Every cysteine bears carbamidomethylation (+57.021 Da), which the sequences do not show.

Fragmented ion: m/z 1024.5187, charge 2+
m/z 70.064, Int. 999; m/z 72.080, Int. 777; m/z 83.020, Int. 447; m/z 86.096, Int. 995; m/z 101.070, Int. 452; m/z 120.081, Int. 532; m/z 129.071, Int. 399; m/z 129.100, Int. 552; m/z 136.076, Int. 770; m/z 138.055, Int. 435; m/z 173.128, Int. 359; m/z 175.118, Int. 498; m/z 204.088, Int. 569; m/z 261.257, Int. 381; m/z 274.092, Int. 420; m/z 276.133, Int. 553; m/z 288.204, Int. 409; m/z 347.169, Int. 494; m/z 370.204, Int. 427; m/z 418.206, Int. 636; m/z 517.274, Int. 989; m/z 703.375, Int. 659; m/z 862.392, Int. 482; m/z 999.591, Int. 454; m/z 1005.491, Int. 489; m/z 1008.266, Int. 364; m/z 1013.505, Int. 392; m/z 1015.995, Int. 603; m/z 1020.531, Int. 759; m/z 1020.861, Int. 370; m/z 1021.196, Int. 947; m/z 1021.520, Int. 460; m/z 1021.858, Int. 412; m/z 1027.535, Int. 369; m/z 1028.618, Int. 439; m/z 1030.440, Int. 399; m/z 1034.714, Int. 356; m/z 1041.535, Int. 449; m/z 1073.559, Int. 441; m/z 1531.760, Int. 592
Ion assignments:
* 175.118 = y1 +R
* 288.204 = y2 +L
* 703.375 = y6
* 1073.559 = y9 +QEL
* 1531.760 = y13
* 276.133 = b2 +FQ
* 347.169 = b3 +A
* 418.206 = b4 +A
* 517.274 = b5 +V
* 862.392 = b8 +SEE
* 1015.995 = parent-NH3++
* 72.080 = immonium V
* 86.096 = immonium L/I
* 101.070 = immonium Q
* 120.081 = immonium F
First choice: FQAAVSEELQELSNDVLR [0.99]
Modified residues: none | Chemical formula: C88H142N24O32 | Monoisotopic mass: 2047.0222 Da | Precursor error: +0.3 ppm | Bond coverage: 9 of 17 | Protein match: F-actin-capping protein subunit alpha (LOC111773936, A0A3Q2HB92) | Location: 235-252 | Taxon: Equus caballus | Neutral mass: 2047.023 Da

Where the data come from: Sample origin: Equus caballus. Digested with trypsin. Tandem mass spectra were obtained by CID.